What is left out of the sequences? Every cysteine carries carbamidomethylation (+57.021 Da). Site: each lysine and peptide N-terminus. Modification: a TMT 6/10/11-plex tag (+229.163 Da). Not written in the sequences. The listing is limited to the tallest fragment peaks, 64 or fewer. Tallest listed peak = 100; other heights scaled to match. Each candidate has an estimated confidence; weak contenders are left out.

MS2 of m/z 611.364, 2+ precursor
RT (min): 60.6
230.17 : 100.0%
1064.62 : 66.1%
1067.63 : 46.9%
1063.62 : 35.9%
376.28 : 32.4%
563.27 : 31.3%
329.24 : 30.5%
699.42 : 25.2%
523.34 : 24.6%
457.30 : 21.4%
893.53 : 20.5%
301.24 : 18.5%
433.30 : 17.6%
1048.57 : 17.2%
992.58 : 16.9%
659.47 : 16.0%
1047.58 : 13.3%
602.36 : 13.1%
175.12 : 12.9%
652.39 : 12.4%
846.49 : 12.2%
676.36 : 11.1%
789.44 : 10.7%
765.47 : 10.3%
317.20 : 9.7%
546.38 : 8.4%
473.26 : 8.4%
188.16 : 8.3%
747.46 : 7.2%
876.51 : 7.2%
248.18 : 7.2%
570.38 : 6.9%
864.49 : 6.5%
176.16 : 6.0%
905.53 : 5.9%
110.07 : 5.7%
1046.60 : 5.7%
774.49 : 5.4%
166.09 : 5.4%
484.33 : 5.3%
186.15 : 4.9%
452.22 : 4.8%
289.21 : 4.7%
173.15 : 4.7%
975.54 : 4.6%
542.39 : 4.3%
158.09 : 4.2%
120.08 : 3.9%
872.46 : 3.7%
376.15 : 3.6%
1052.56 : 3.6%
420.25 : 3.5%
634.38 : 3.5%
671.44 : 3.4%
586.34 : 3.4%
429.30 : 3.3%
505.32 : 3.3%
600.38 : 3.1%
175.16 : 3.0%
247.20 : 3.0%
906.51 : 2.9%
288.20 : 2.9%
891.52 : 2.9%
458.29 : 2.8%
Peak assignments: 376.28 = y1 +K | 433.30 = y2 +G | 546.38 = y3 +L | 659.47 = y4 +L | 774.49 = y5 +D | 905.53 = y6 +M | 317.20 = b1 +S | 563.27 = b3 +MD | 676.36 = b4 +L | 789.44 = b5 +L | 289.21 = a1 | 420.25 = a2 | 602.36 = p-18^2+ | 230.17 = cleaved tag
Match: SMDLLGK (0.90)
Cleavages seen: 6 of 6 | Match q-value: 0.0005 | Measured neutral mass: 1220.713 Da

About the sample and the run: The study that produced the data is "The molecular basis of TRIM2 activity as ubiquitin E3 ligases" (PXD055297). The study's record names Homo sapiens and Mus musculus. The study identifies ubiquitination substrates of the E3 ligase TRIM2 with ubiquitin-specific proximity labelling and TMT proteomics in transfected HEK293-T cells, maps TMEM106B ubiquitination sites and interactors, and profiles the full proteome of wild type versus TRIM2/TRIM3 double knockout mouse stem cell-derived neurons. Sample conditions: method: TMT isobaric labelling, high pH reversed-phase fractionation, nanoLC-MS/MS DDA; fraction: fraction 3. The digesting enzyme was trypsin. Method used for fragmentation: HCD.